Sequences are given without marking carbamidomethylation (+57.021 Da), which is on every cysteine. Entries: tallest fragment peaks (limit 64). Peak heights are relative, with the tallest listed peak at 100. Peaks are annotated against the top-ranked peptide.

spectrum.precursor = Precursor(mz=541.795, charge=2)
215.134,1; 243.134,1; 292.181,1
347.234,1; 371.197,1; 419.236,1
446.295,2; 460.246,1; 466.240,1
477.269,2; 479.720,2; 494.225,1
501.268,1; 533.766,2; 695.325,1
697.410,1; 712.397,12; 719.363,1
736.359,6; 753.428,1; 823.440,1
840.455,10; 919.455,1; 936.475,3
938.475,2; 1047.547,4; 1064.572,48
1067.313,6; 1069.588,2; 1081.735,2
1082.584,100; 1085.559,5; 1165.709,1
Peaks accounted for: 446.30 -> y3; 292.18 -> y4^2+; 712.40 -> y5; 840.46 -> y6; 477.27 -> y7^2+; 243.13 -> b2; 736.36 -> b6; 936.48 -> b7; 919.46 -> b7-NH3; 1082.58 -> prec
Top candidate: EIQEHVK[+72.0211]K (moderate, 75%)

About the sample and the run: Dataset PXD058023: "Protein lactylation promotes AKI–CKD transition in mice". Material from Mus musculus was analysed. Experimental condition: material: kidney. The protein sample was treated with trypsin for digestion. Instrument of acquisition: timsTOF Pro. Fragment m/z values are singly charged equivalents where a charge could be assigned, and as recorded otherwise.